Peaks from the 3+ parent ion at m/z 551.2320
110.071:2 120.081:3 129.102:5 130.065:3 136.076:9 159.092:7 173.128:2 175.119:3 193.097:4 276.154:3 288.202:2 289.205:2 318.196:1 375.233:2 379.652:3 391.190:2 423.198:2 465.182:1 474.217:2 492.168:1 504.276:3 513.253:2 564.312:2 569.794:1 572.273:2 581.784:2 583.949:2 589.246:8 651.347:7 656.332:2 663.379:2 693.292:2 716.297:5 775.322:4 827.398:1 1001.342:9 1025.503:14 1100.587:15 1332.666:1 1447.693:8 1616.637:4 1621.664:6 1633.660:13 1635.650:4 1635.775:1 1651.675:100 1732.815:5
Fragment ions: y1+ +R (175.119), y3+ +TV (375.233), y4+ +E (504.276), y5+ +F (651.347), y12++ (716.297), b9+ (1001.342), b9-H2O++ (492.168), a2+ (193.097), prec+ (1651.675), immonium H (110.071), immonium F (120.081), immonium Y (136.076)
First choice: GYAFNHSADFETVR with a calcium ion in place of two protons (+37.947 Da) (unlocalised)
How sure: 40%
Neutral mass: 1650.674 Da

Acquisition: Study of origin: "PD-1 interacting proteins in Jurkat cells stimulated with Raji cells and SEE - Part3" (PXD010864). This one is from Homo sapiens. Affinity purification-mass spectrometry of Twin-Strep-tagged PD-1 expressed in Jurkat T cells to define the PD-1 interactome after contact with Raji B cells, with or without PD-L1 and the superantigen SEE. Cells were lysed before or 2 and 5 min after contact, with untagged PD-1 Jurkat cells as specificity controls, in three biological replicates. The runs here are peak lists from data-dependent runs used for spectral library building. Recorded for this sample: strain: Jurkat T cells with Raji B cells; material: cell lysate; extract: Strep-Tactin affinity purification of PD-1 complexes. Proteins were digested with trypsin. The instrument was Orbitrap Fusion Lumos. Note that fragments of known charge are reported as if singly charged.